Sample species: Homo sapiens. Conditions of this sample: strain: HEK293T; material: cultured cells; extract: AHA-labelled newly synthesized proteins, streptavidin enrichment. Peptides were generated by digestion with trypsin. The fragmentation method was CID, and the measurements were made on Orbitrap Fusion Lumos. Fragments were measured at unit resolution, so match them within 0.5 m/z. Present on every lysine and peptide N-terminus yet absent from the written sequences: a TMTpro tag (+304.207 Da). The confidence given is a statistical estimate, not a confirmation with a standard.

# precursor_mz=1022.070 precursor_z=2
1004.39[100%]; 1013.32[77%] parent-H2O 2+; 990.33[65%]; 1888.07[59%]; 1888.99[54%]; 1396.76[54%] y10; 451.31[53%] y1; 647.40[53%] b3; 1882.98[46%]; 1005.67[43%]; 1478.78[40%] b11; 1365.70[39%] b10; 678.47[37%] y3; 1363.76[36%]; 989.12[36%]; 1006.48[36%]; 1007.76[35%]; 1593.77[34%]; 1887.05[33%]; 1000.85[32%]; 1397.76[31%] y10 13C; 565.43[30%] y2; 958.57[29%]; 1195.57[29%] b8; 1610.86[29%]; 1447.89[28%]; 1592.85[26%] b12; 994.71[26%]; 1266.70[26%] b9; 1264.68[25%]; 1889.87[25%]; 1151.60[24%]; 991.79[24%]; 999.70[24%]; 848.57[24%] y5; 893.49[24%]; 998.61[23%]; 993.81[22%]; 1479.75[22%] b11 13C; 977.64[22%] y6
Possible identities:
* NLDGAYQEAVINK 99%
Bond coverage: 7 of 12; Neutral mass: 2042.125 Da; Order taken from the database: N1-D3, G4-Q7